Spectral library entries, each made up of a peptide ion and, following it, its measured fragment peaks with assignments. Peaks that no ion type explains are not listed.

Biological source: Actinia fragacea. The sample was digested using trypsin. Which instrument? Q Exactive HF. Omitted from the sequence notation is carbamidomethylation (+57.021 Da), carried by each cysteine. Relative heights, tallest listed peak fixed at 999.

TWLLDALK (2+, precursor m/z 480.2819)
129.1018:109 y1-H2O+
130.0859:84 y1-NH3+
147.1123:173 y1+
159.0911:161 immonium W
199.1797:40 int LL-CO
227.1746:51 int LL
229.1177:51 int LD
260.1384:941 a2+
260.1960:154 y2+
270.1224:40 b2-H2O+
288.1331:490 b2+
300.1538:206 int LDA
331.2327:172 y3+
342.2009:176 int LLD
413.2376:325 int LLDA
421.2428:54 y7-NH3++
446.2592:205 y4+
559.3420:341 y5+
672.4262:999 y6+
858.5037:95 y7+
Probability correct: 99%

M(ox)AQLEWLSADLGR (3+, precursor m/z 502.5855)
101.0711:161 immonium Q
102.0548:43 immonium E
104.0528:179 immonium M
131.0811:115 int SA-CO
158.0917:45 y1-NH3+
159.0757:73 int SA
159.0912:434 immonium W
173.1280:95 int LS-CO
175.1184:177 y1+
201.1229:58 int LS
232.1392:64 y2+
242.1489:46 int QL
243.1326:65 int LE
274.1028:101 int SAD
345.2233:451 y3+
347.1369:117 b3+
429.2115:63 int LEW
460.2502:354 y4+
531.2865:241 y5+
589.2603:107 b5+
600.3055:48 y6-H2O+
618.3176:999 y6+
731.4013:145 y7+
775.3431:112 b6+
Probability correct: 99%

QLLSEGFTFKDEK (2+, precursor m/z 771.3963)
101.0710:202 a1+
120.0806:184 immonium F
129.1021:759 y1-H2O+
130.0858:186 y1-NH3+
147.1123:352 y1+
214.1544:965 a2+
224.1389:283 b2-H2O+
242.1492:593 b2+
258.1437:369 y2-H2O+
276.1544:415 y2+
355.2328:361 b3+
391.1813:174 y3+
519.2751:197 y4+
666.3412:192 y5+
762.3890:639 prec-H2O++
762.8828:762 prec-NH3++
767.3937:240 y6+
971.4824:748 y8+
1100.5266:303 y9+
1187.5514:999 y10+
1300.6396:753 y11+
Probability correct: 99%

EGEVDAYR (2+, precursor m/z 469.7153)
102.0551:381 a1+
136.0754:973 immonium Y
169.0602:202 b2-H2O+
175.1185:539 y1+
187.0708:109 b2+
298.1022:189 b3-H2O+
338.1808:164 y2+
409.2180:523 y3+
524.2446:999 y4+
623.3124:354 y5+
752.3519:90 y6+
809.3756:95 y7+
Probability correct: 99%